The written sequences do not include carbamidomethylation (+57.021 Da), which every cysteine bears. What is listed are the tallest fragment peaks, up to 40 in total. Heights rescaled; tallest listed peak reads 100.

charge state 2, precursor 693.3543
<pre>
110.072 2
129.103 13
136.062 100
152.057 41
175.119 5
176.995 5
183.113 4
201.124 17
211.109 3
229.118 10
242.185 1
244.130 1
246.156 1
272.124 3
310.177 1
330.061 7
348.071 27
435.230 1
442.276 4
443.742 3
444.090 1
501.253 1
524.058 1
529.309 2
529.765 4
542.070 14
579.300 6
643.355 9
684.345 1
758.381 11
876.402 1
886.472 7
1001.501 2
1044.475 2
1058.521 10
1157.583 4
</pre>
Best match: EVVGDKDNSPVAR
ID confidence: high, 99%
Modified residues: none
Formula: C57H96N18O22
Calculated monoisotopic mass: 1384.6947 Da
Error: -0.4 ppm
Bonds covered: 10 of 12
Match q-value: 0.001
Source protein: Curved DNA-binding protein (NCU00422, U9W548)
Precursor neutral mass: 1384.694 Da
Peptide ends: one end was not made by the enzyme
Residues whose order the peaks leave open: E1-V2, P10-V11
Ions assigned:
175.12	y1
201.12	a2
211.11	b2-H2O
229.12	b2
246.16	y2
272.12	int. VGD
310.18	b3-H2O
435.23	y8-NH3++
442.28	y4
443.74	y8++
501.25	y9++
529.31	y5
529.77	y10++
579.30	y11++
643.36	y6
684.35	precursor-H2O++
758.38	y7
886.47	y8
1001.50	y9
1058.52	y10
1157.58	y11

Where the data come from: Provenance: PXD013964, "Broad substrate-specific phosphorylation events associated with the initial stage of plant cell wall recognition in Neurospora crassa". Sampled organism(s): Neurospora crassa. Experimental condition: strain: FGSC 2489; genotype: wild type; medium: Vogel's salts, pre-grown on 2% sucrose; treatment: cellobiose; dose: 0.5%; time: 2 minute. Enzymatic digestion was performed using trypsin. Data acquired on Q Exactive.